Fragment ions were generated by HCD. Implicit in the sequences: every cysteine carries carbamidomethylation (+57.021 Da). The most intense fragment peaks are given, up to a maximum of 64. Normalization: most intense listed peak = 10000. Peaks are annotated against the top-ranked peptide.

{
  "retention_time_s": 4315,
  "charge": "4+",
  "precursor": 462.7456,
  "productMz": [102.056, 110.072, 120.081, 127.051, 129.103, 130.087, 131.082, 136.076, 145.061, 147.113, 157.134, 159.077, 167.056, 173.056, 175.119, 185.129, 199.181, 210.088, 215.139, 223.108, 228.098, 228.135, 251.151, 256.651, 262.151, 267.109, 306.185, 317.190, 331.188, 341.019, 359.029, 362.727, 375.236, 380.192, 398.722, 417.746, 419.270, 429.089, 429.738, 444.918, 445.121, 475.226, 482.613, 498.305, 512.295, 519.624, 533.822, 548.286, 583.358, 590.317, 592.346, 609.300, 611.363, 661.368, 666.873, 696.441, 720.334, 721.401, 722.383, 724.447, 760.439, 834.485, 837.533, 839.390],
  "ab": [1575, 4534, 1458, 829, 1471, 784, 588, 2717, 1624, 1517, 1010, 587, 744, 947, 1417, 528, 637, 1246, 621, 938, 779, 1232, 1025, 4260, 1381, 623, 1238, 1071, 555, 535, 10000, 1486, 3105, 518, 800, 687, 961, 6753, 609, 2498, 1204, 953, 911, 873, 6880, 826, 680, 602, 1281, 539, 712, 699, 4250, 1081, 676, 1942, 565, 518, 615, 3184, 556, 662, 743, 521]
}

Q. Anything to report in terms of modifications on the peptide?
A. No reportable modification.

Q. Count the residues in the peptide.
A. Residue count: 17.

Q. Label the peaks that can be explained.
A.
175.119: y1
262.151: y2
375.236: y3
512.295: y4
256.651: y4^2
611.363: y5
306.185: y5^2
724.447: y6
362.727: y6^2
837.533: y7
419.270: y7^2
498.305: y9^2
533.822: y10^2
666.873: y12^2
444.918: y12^3
482.613: y13^3
173.056: b2
145.061: a2
131.082: internal-GT-28
157.134: internal-AI-28
159.077: internal-GT
185.129: internal-AI
251.151: internal-IH
267.109: internal-HE
380.192: internal-EIH
102.056: E immonium
110.072: H immonium

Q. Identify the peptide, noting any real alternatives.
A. DGTEIHEASAILVHLSR (confident, 99%)

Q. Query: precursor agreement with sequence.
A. Expected m/z 462.7457; deviation -0.2 ppm.

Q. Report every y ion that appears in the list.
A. y1, y2, y3, y4, y5, y6, y7, y9, y10, y12 and y13.

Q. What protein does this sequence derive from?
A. Glutamine amidotransferase-like class 1 domain-containing protein 3, mitochondrial (GATD3, P0DPI2), residues 56 to 72.